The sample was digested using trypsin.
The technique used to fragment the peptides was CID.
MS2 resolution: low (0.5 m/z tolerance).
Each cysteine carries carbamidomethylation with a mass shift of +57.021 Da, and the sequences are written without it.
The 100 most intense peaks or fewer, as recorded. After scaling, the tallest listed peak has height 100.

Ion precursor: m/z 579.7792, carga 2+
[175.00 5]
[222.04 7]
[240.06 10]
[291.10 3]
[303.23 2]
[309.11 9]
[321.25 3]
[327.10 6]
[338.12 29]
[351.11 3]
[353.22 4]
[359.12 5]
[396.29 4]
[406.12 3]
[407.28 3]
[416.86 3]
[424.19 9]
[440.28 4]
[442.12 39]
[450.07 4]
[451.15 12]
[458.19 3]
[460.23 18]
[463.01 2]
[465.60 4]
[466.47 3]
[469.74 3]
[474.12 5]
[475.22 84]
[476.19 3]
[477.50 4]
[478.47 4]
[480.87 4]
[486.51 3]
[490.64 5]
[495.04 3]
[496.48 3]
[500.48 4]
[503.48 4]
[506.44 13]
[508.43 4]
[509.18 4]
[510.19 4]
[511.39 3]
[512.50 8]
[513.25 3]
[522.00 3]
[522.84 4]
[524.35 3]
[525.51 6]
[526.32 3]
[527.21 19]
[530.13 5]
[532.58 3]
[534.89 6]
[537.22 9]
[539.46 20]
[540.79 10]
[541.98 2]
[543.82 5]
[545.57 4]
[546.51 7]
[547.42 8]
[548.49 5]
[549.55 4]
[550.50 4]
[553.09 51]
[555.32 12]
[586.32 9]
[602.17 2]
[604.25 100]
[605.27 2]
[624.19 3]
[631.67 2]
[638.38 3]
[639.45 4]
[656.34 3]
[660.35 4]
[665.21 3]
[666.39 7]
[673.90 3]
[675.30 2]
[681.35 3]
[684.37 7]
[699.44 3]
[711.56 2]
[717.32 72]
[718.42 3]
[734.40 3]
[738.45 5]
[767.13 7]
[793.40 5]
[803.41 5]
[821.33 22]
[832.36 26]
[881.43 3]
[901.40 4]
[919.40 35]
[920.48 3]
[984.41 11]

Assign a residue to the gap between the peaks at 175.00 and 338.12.
The gap comes to 163.12. The residue that fits is tyrosine (Y), residue mass 163.06.

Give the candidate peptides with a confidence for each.
#1 [-17.0265]-QKSDIEHYR (high)

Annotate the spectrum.
604.25  y4
475.22  y3
717.32  y5
442.12  b4
919.40  y7
338.12  y2
832.36  y6
821.33  b7
527.21  a5
460.23  y7++
555.32  b5
451.15  y7-H2O++
984.41  b8
240.06  b2
309.11  b3-H2O
537.22  b5-H2O
586.32  y4-H2O
424.19  b4-H2O
684.37  b6
327.10  b3
175.00  y1
803.41  b7-H2O
901.40  y7-H2O
476.19  y3 M+1
458.19  y3-NH3
920.48  y7 M+1
718.42  y5 M+1
605.27  y4 M+1

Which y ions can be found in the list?
y1, y2, y3, y4, y5, y6 and y7.

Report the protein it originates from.
RIKEN cDNA D430041D05 gene (D430041D05Rik, A0A2R8VKG2, Mus musculus), residues 1648 to 1656 (other genes whose proteins hold it: 3).

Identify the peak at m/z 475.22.
m/z 475.22 is identified as y3, representing the last 3 residues (HYR), charge 1+.

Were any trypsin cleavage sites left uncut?
Missed cleavage count: 1; located after K2.